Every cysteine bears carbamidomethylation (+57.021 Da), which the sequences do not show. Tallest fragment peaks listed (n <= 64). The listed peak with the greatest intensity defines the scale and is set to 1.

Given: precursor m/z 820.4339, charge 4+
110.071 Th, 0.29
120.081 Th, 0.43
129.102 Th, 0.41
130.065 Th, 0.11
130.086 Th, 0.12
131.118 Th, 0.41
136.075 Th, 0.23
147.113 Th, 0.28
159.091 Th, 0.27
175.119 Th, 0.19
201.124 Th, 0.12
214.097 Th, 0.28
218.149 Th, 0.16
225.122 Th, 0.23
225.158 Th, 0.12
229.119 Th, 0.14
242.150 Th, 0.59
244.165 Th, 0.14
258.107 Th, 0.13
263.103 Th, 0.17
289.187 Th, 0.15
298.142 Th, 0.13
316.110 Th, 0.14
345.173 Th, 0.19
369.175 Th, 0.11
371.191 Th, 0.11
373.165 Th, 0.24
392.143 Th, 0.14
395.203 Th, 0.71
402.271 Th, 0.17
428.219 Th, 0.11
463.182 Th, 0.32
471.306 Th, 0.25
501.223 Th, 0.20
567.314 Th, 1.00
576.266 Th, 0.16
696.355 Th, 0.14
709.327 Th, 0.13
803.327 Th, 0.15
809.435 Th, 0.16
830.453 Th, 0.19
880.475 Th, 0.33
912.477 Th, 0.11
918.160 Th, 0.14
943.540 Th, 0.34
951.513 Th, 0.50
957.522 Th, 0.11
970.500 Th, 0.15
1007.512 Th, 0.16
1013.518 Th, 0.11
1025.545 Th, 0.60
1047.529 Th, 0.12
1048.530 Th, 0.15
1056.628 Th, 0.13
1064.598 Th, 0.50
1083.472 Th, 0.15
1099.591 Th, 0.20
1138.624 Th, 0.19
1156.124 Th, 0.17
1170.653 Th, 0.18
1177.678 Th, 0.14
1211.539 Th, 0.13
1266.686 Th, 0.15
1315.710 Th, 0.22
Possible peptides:
1) IQEGVGNGNVLFHSFVHKTEEELQAILAAK [fairly confident]
Modifications: none; Elemental formula: C147H232N40O45; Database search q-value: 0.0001; Protein: Suppressor of SWI4 1 homolog (Ppan, Q91YU8); Position in protein: 286-315; Neutral mass: 3277.706 Da
Assignments: {"immonium H": 110.071, "immonium F": 120.081, "y1-H2O": 129.102, "y1-NH3": 130.086, "y1": 147.113, "y2-NH3": 201.124, "y2": 218.149, "b2-NH3": 225.122, "b2": 242.150, "y3": 289.187, "b3": 371.191, "y4": 402.271, "internal-EEEL": 501.223, "y25(3+)": 918.160, "y17(2+)": 957.522, "y19(2+)": 1099.591, "y20(2+)": 1156.124, "y12": 1315.710}
Further peaks fit a co-eluting peptide: DLLDQILMLDPAKR, 2+, precursor 820.96. Ions: y1 175.119, b2 229.119, y4 471.306, y7 830.453, y8 943.540, y9 1056.628

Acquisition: The sample under study is from Mus musculus. Digestion: trypsin. Setup: Orbitrap Exploris 480, HCD.